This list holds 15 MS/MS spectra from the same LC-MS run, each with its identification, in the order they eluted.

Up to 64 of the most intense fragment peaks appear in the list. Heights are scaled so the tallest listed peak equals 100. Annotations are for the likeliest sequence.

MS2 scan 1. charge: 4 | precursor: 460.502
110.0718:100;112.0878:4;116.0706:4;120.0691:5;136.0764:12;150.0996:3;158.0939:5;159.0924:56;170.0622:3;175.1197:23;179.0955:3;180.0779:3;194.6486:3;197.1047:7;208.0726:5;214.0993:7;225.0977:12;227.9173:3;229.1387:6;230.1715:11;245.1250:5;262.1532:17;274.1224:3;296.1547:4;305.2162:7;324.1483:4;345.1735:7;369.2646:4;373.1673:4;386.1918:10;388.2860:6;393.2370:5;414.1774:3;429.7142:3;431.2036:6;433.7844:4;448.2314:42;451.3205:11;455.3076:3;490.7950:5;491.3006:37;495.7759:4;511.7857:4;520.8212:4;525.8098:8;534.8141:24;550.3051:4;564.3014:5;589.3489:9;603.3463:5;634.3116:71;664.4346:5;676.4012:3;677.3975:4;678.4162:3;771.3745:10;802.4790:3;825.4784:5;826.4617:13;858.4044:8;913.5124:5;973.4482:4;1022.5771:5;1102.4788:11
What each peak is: {"y1": 175.12, "y2": 262.15, "y3": 448.23, "y4": 634.31, "y5": 771.37, "y5 2+": 386.19, "y6": 858.40, "y6 2+": 429.71, "y7": 973.45, "y8": 1102.48, "b1 2+": 369.26, "b2 2+": 433.78, "b3 2+": 491.30, "b4 2+": 534.81, "b5 2+": 603.35, "y1-NH3": 158.09, "y2-NH3": 245.13, "y3-NH3": 431.20, "b4-H2O 2+": 525.81, "internal SH-CO": 197.10, "internal SH": 225.10, "internal WS": 274.12, "internal HW-CO": 296.15, "internal HW": 324.15, "internal WW-CO": 345.17, "internal WW": 373.17, "imm(H)": 110.07, "imm(R-NH3)": 112.09, "imm(W)": 159.09, "tag ion": 305.22}
Assignment: (tmtpro)-K(tmtpro)EDSHWWSR [99%]
Chemical formula: C71[13C]14H125N19[15N]4O22
Precursor neutral mass: 1837.979 Da

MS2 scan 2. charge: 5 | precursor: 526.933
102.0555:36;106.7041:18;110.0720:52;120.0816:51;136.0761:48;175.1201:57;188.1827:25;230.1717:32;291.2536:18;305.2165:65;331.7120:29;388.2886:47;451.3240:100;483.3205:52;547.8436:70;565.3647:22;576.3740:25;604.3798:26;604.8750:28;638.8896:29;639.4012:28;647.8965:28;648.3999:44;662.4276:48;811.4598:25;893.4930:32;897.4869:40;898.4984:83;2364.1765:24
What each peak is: {"y1": 451.32, "y2": 565.36, "y3": 662.43, "y3 2+": 331.71, "b3 2+": 483.32, "b4 2+": 547.84, "b5 2+": 604.38, "b6 2+": 647.90, "b6-H2O 2+": 638.89, "imm(E)": 102.06, "tag ion": 305.22, "b6 2+ isotope": 648.40}
Assignment: (tmtpro)-LDK(tmtpro)ELSIEK(tmtpro)PNK(tmtpro) [99%]
Chemical formula: C94[13C]28H208N20[15N]8O33
Precursor neutral mass: 2629.629 Da

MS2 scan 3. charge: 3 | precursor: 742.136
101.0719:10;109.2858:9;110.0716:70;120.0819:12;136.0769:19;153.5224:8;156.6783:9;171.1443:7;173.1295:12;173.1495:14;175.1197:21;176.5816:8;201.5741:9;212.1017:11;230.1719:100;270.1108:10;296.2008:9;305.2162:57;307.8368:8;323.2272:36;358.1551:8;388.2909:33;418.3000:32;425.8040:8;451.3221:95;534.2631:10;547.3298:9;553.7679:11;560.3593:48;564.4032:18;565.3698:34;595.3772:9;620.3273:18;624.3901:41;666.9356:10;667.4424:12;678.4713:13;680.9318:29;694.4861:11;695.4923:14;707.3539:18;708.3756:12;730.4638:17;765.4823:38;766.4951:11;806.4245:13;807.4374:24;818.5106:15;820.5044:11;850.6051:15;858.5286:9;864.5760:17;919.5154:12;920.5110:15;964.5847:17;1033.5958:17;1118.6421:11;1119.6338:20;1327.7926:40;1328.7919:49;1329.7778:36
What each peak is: {"y1": 451.32, "y2": 565.37, "y4": 765.48, "b1": 418.30, "b2": 850.61, "b2 2+": 425.80, "b5 2+": 560.36, "b6 2+": 624.39, "b7 2+": 680.93, "b8 2+": 730.46, "internal PGD": 270.11, "imm(Q)": 101.07, "tag ion": 305.22}
Assignment: (tmtpro)-LK(tmtpro)PGDQLVSINK(tmtpro) [99%]
Chemical formula: C82[13C]21H177N19[15N]6O27
Precursor neutral mass: 2223.386 Da

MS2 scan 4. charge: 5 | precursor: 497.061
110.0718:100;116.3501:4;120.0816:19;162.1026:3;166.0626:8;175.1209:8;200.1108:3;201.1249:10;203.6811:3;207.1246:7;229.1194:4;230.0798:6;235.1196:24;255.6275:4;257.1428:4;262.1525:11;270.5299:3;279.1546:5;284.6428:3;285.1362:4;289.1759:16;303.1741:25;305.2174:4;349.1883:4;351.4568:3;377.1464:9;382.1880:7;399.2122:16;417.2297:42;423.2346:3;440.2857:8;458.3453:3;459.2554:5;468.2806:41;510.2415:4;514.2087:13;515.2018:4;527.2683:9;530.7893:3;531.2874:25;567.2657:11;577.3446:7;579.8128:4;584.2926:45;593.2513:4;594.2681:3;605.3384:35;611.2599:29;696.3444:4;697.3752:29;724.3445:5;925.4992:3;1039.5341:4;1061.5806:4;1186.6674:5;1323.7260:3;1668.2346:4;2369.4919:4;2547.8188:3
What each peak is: {"y1": 175.12, "y2": 262.15, "y3": 399.21, "y3 2+": 200.11, "y4": 527.27, "y5": 584.29, "y6": 697.38, "y6 2+": 349.19, "y8": 925.50, "y9": 1039.53, "b1": 468.28, "b2": 605.34, "b2 2+": 303.17, "b4 2+": 417.23, "b6 2+": 531.29, "b7 2+": 579.81, "y3-NH3": 382.19, "y4-NH3": 510.24, "y4-NH3 2+": 255.63, "y5-NH3": 567.27, "a1": 440.29, "a2": 577.34, "internal ID-CO": 201.12, "internal PH-CO": 207.12, "internal ID": 229.12, "internal ND": 230.08, "internal PH": 235.12, "internal HF-CO": 257.14, "internal HF": 285.14, "internal FND": 377.15, "internal HFND": 514.21, "internal PHFND": 611.26, "internal PHFNDI": 724.34, "imm(H)": 110.07, "imm(F)": 120.08, "tag ion": 305.22}
Assignment: (tmtpro)-YHIDLDPHFNDILGQHSR [99%]
Chemical formula: C105[13C]7H166N30[15N]2O32
Precursor neutral mass: 2480.269 Da

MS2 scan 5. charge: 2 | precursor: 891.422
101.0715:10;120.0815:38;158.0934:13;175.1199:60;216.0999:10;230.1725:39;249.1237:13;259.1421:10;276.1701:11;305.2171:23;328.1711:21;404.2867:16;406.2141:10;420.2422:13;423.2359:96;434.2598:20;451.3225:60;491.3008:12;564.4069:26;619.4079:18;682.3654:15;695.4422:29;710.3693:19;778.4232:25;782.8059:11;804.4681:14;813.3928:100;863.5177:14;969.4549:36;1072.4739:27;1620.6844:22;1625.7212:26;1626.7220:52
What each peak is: {"y1": 175.12, "y2": 276.17, "y3": 423.24, "y6": 813.39, "y9": 1072.47, "b1": 434.26, "b3": 710.37, "b6": 969.45, "y1-NH3": 158.09, "y2-NH3": 259.14, "y3-NH3": 406.21, "internal FT": 249.12, "imm(Q)": 101.07, "imm(F)": 120.08, "tag ion": 305.22}
Assignment: (tmtpro)-EFESGDFQDFTR [99%]
Chemical formula: C73[13C]7H113N17[15N]2O27
Precursor neutral mass: 1780.829 Da

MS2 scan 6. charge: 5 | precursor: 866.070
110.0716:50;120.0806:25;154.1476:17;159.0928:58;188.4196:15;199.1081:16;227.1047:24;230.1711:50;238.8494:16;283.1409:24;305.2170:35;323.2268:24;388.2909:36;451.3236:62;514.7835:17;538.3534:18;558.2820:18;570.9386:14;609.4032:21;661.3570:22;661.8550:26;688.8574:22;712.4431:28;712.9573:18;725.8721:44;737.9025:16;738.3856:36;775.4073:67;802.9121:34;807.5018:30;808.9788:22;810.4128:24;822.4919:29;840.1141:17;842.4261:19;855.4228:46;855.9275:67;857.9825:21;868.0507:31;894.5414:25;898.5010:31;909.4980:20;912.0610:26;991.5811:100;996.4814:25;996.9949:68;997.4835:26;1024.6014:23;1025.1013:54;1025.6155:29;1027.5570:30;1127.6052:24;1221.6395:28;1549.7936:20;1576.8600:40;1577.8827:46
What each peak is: {"y1": 451.32, "y2": 538.35, "y3": 609.40, "y5": 807.50, "y6": 894.54, "y7": 991.58, "y8 2+": 712.44, "y11 2+": 868.05, "y14 2+": 1024.60, "b7": 1127.61, "b9 2+": 661.36, "b10 2+": 725.87, "b11": 1549.79, "b11 2+": 775.41, "b12 2+": 855.42, "b15 2+": 996.48, "internal PAN": 283.14, "imm(H)": 110.07, "imm(F)": 120.08, "imm(W)": 159.09, "tag ion": 305.22, "b9 2+ isotope": 661.86, "b12 2+ isotope": 855.93, "y14 2+ isotope": 1025.10}
Assignment: (tmtpro)-AFQFVETHGEVC(cam)PANWTPESPTIK(tmtpro)PSPTASK(tmtpro) [90%]
Chemical formula: C177[13C]21H304N42[15N]6O57S
Precursor neutral mass: 4325.314 Da

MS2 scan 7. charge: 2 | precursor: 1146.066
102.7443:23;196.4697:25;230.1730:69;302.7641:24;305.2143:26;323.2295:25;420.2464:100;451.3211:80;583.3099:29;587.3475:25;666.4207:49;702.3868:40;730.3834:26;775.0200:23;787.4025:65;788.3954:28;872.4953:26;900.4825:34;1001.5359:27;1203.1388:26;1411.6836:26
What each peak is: {"y1": 451.32, "y3": 666.42, "b1": 420.25, "b2": 583.31, "b3": 730.38, "b4": 787.40, "b5": 900.48, "b6": 1001.54, "a3": 702.39, "a5": 872.50}
Assignment: (tmtpro)-DYFGLTYC(cam)DADSQK(tmtpro) [99%]
Chemical formula: C89[13C]14H153N19[15N]4O33S
Precursor neutral mass: 2290.117 Da

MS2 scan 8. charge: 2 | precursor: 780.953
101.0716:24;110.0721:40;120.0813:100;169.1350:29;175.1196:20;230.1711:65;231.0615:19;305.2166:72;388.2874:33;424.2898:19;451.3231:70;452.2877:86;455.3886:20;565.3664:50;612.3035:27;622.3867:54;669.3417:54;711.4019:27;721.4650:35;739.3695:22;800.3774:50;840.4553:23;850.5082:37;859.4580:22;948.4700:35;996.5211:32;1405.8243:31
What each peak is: {"y1": 451.32, "y3": 711.40, "y4": 840.46, "y6": 996.52, "b1": 452.29, "b2": 565.37, "b3": 622.39, "b4": 721.47, "b5": 850.51, "a1": 424.29, "imm(F)": 120.08, "tag ion": 305.22}
Assignment: (tmtpro)-FLGVEMEK(tmtpro) [99%]
Chemical formula: C59[13C]14H119N11[15N]4O19S
Precursor neutral mass: 1559.891 Da

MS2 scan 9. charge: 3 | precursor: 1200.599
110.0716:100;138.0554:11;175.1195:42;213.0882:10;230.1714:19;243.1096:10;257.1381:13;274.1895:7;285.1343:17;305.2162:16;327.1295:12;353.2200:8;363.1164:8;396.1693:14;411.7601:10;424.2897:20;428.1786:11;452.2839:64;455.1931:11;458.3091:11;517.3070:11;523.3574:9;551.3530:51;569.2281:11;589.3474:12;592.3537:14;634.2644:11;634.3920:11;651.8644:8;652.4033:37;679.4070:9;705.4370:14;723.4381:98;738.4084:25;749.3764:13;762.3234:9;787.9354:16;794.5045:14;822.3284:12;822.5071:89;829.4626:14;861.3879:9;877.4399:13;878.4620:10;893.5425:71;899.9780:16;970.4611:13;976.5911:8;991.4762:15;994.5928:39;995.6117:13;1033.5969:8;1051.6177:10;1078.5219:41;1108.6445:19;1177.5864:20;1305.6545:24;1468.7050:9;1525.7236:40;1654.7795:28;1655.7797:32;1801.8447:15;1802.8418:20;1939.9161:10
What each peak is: {"y1": 175.12, "y2": 274.19, "y4": 458.31, "y5": 589.35, "y6": 749.38, "y7": 877.44, "y8": 991.48, "y9": 1078.52, "y10": 1177.59, "y11": 1305.65, "y12": 1468.71, "y13": 1525.72, "y14": 1654.78, "y15": 1801.84, "b1": 452.28, "b2": 551.35, "b3": 652.40, "b4": 723.44, "b5": 822.51, "b6": 893.54, "b7": 994.59, "b8": 1051.62, "b9": 1108.64, "b15 2+": 899.98, "b3-H2O": 634.39, "b4-H2O": 705.44, "b7-H2O": 976.59, "b8-H2O": 1033.60, "a1": 424.29, "a2": 523.36, "internal PD": 213.09, "internal NQ": 243.11, "internal HF-CO": 257.14, "internal HF": 285.13, "internal PDN": 327.13, "internal C(cam)MA": 363.12, "internal PDNQ": 455.19, "imm(H)": 110.07, "tag ion": 305.22, "y14 isotope": 1655.78, "y15 isotope": 1802.84}
Assignment: (tmtpro)-FVTAVATGGPDNQVHFEGYQVSNQC(cam)MALVR [99%]
Chemical formula: C151[13C]7H244N42[15N]2O48S2
Precursor neutral mass: 3598.775 Da

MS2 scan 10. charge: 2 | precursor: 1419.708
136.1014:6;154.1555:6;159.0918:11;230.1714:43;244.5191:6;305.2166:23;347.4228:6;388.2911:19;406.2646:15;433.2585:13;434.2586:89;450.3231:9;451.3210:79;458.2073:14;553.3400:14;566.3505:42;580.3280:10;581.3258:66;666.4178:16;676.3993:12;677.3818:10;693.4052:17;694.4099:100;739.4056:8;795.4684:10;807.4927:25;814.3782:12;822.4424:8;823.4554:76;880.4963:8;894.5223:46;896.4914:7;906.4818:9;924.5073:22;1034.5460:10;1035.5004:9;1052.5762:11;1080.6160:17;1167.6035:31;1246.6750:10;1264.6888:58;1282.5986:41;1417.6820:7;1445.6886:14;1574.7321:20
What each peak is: {"y1": 451.32, "y2": 566.35, "y4": 807.49, "y5": 894.52, "y6": 1080.62, "y8": 1264.69, "b1": 434.26, "b2": 581.33, "b3": 694.41, "b4": 823.46, "b5": 924.51, "b6": 1052.58, "b7": 1167.60, "b8": 1282.60, "b9": 1445.69, "b10": 1574.73, "y3-NH3": 677.38, "y8-H2O": 1246.68, "b3-H2O": 676.40, "b5-H2O": 906.48, "b6-H2O": 1034.55, "a1": 406.26, "a2": 553.34, "a3": 666.42, "a9": 1417.68, "internal PSWS": 458.21, "imm(W)": 159.09, "tag ion": 305.22}
Assignment: (tmtpro)-EFLETQDDYEPSWSLQDK(tmtpro) [99%]
Chemical formula: C115[13C]14H190N24[15N]4O43
Precursor neutral mass: 2837.401 Da

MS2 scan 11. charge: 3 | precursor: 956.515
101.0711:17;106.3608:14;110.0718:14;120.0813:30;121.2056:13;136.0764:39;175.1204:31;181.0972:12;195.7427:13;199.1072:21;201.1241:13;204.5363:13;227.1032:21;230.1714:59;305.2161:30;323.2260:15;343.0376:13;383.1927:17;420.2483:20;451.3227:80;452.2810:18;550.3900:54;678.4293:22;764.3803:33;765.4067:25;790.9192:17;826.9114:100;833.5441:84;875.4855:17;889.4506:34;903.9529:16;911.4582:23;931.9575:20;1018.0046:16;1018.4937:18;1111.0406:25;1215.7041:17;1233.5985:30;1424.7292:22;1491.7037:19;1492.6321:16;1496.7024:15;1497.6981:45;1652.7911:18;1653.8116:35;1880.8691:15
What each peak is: {"y1": 451.32, "y2": 550.39, "y5": 833.54, "b1": 420.25, "b4": 764.38, "b5": 911.46, "b11": 1652.79, "b11 2+": 826.91, "b13 2+": 903.95, "b15 2+": 1018.00, "internal DPGI": 383.19, "imm(Q)": 101.07, "imm(F)": 120.08, "tag ion": 305.22}
Assignment: (tmtpro)-DTQDFIRDLEDPGIDPSVVK(tmtpro) [90%]
Chemical formula: C114[13C]14H205N27[15N]4O42
Precursor neutral mass: 2866.523 Da

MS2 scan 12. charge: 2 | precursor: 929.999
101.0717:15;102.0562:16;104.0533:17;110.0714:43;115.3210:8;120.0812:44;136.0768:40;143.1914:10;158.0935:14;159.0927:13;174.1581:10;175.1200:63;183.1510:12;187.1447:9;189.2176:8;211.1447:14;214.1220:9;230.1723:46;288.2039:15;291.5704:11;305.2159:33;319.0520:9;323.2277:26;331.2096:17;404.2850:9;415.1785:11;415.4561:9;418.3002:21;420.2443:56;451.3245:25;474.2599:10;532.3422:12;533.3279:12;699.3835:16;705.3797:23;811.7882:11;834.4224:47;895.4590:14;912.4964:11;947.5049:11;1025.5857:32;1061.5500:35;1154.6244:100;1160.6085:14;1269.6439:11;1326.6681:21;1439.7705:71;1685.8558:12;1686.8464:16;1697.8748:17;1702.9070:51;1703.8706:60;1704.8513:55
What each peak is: {"y1": 175.12, "y2": 288.20, "y5": 699.38, "y7": 912.50, "y8": 1025.59, "y9": 1154.62, "y10": 1269.64, "y11": 1326.67, "y12": 1439.77, "b1": 420.24, "b2": 533.33, "b4": 705.38, "b5": 834.42, "b6": 947.50, "b7": 1061.55, "b8": 1160.61, "y1-NH3": 158.09, "y7-NH3": 895.46, "imm(E)": 102.06, "imm(F)": 120.08, "imm(Y)": 136.08, "tag ion": 305.22}
Assignment: (tmtpro)-DIGDEINVFYTIR [99%]
Chemical formula: C78[13C]7H132N18[15N]2O26
Precursor neutral mass: 1857.983 Da

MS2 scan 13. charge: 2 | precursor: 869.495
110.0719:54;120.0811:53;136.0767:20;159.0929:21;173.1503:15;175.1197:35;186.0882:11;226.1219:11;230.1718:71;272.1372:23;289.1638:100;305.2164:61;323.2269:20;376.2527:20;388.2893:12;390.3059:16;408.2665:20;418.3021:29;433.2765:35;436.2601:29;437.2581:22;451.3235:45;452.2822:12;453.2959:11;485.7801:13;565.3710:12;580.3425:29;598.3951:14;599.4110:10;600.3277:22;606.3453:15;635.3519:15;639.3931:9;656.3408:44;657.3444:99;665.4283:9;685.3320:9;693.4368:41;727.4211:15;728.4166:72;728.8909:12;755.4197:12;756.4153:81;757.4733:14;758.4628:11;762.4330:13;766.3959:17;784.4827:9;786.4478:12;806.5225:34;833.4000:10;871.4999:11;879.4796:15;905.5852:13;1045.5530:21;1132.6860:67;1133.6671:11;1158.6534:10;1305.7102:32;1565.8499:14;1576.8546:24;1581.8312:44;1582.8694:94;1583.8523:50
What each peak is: {"y1": 175.12, "y2": 289.16, "y7": 833.40, "y9": 1045.55, "y11": 1305.71, "b1": 433.28, "b2": 580.34, "b3": 693.44, "b4": 806.52, "b5": 905.59, "y2-NH3": 272.14, "y6-NH3": 685.33, "imm(F)": 120.08, "tag ion": 305.22}
Assignment: (tmtpro)-QFILVMNALDNR [90%]
Chemical formula: C71[13C]7H129N19[15N]2O21S
Precursor neutral mass: 1736.975 Da

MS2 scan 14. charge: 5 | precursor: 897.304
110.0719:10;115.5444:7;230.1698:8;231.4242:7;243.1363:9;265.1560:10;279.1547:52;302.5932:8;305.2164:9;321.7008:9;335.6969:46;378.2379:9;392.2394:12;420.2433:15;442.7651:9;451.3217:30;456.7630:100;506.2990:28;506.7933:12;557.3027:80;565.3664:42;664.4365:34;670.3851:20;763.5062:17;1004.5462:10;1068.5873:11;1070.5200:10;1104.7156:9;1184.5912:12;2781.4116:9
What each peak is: {"y1": 451.32, "y2": 565.37, "y3": 664.44, "y4": 763.51, "b1": 420.24, "b2": 557.30, "b2 2+": 279.15, "b3": 670.39, "b3 2+": 335.70, "b4 2+": 392.24, "b5 2+": 456.76, "b6 2+": 506.30, "internal IE": 243.14, "imm(H)": 110.07, "tag ion": 305.22}
Assignment: (tmtpro)-DHIIEVVGSSMPLIGDHQDEDK(tmtpro)QLIVELVVNK(tmtpro) [90%]
Chemical formula: C180[13C]21H332N44[15N]6O61S
Precursor neutral mass: 4481.484 Da

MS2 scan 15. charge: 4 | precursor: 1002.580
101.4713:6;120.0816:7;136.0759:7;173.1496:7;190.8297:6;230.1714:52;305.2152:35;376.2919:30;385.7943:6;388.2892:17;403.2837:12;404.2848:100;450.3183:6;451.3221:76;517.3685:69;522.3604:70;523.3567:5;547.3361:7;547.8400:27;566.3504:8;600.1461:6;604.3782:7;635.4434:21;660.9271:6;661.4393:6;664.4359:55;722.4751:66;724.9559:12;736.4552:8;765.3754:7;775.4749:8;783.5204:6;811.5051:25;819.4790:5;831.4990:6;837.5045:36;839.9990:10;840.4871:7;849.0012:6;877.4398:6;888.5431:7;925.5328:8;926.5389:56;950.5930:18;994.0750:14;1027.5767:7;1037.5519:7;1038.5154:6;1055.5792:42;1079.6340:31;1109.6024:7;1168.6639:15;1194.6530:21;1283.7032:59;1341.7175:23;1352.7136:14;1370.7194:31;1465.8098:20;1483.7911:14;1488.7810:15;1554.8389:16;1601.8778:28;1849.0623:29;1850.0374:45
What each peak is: {"y1": 451.32, "y2": 566.35, "y4": 736.46, "y7": 1037.55, "y10 2+": 849.00, "b2": 547.34, "b4 2+": 547.84, "b5 2+": 604.38, "b6 2+": 660.93, "b7 2+": 724.96, "b8 2+": 775.47, "b9 2+": 840.00, "y10-NH3 2+": 840.49, "y13-H2O 2+": 1027.58, "b9-NH3 2+": 831.50, "imm(F)": 120.08, "tag ion": 305.22}
Assignment: (tmtpro)-ELK(tmtpro)DLLQTELSGFLDVQK(tmtpro)DADAVDK(tmtpro) [90%]
Chemical formula: C154[13C]28H300N34[15N]8O56
Precursor neutral mass: 4006.291 Da

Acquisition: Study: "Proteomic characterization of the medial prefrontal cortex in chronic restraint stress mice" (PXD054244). The material is from Mus musculus. Sample conditions: material: medial prefrontal cortex. The peptides result from digestion with trypsin. Instrument for these spectra: Orbitrap Fusion Lumos.